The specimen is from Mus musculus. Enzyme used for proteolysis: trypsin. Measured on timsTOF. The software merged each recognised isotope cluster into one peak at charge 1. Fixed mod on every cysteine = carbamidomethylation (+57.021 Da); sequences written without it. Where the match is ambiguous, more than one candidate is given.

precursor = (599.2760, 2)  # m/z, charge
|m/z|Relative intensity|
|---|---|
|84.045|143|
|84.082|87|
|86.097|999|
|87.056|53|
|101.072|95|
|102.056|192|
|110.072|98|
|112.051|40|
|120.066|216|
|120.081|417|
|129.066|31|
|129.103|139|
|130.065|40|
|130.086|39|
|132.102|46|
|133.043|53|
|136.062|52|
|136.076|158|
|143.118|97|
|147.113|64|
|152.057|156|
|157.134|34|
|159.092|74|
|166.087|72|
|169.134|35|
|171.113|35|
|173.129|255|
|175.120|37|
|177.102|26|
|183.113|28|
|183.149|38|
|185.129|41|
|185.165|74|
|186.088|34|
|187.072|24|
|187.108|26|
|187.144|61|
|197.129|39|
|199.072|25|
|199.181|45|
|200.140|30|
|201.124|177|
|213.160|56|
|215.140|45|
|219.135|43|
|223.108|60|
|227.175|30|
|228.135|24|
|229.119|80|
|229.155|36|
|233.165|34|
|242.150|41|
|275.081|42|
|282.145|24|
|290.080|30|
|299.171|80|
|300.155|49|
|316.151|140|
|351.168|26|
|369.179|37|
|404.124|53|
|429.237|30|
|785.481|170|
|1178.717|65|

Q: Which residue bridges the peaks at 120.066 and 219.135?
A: A difference of 99.069 is observed; it matches valine (V), residue mass 99.068.

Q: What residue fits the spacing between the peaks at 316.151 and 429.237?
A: Delta = 113.086; match: leucine or isoleucine (L/I) (residue mass 113.084).

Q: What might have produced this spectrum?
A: SLDLFNCEVT
Certainty: very high

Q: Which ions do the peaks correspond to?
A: 84.045 is E-H2O immonium | 86.097 is L/I immonium | 87.056 is N immonium | 102.056 is y1-H2O | 120.066 is y1 | 120.081 is F immonium | 133.043 is C(cam) immonium | 173.129 is a2 | 183.113 is b2-H2O | 201.124 is b2 | 219.135 is y2 | 229.119 is int LD | 275.081 is int NC | 290.080 is int CE | 316.151 is b3 | 404.124 is int NCE | 429.237 is b4

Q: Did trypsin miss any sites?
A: Count: 0.

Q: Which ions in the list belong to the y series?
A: y1 and y2.

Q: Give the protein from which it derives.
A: Acidic leucine-rich nuclear phosphoprotein 32 family member A (Anp32a, O35381), residues 117 to 126.

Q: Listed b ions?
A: b2, b3 and b4.